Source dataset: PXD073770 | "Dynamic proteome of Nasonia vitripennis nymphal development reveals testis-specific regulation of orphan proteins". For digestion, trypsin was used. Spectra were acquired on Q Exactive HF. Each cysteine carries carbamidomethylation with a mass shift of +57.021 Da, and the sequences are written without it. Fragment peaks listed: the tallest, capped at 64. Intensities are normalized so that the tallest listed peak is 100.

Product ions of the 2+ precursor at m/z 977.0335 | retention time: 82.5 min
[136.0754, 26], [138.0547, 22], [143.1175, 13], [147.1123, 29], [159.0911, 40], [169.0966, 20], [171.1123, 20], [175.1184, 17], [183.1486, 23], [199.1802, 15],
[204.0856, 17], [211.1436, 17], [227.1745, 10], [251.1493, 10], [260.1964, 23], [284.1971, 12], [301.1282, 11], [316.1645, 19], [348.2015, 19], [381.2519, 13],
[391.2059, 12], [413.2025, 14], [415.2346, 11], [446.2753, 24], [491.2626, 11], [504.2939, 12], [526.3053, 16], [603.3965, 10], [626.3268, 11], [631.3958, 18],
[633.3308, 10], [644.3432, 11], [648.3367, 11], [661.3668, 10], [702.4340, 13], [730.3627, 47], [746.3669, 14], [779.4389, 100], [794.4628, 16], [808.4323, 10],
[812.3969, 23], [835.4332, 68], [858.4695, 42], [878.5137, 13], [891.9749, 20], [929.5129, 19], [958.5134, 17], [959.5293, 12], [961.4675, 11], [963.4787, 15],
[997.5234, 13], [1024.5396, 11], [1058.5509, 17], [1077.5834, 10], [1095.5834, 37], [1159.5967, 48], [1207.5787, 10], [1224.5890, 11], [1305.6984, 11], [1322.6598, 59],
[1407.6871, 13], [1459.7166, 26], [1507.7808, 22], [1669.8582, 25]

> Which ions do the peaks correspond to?
147.1123 [y1], 260.1964 [y2], 446.2753 [y3], 648.3367 [y5], 858.4695 [y7], 929.5129 [y8], 1058.5509 [y9], 1159.5967 [y10], 1322.6598 [y11], 1459.7166 [y12], 730.3627 [y12²⁺], 1669.8582 [y14], 835.4332 [y14²⁺], 891.9749 [y15²⁺], 171.1123 [b2], 284.1971 [b3], 381.2519 [b4], 631.3958 [b6], 794.4628 [b7], 1024.5396 [b9], 1095.5834 [b10], 1507.7808 [b14], 1077.5834 [b10-H2O], 143.1175 [a2], 603.3965 [a6], 169.0966 [int. AP], 183.1486 [int. LP-CO], 199.1802 [int. IL-CO], 211.1436 [int. LP], 227.1745 [int. IL], 251.1493 [int. LH], 301.1282 [int. HY], 348.2015 [int. PLH], 413.2025 [int. PLSD], 136.0754 [imm Y], 159.0911 [imm W]

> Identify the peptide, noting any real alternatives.
GILPLHYTEAPLSDWLK 0.90

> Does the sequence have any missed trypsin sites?
Missed cleavages: none.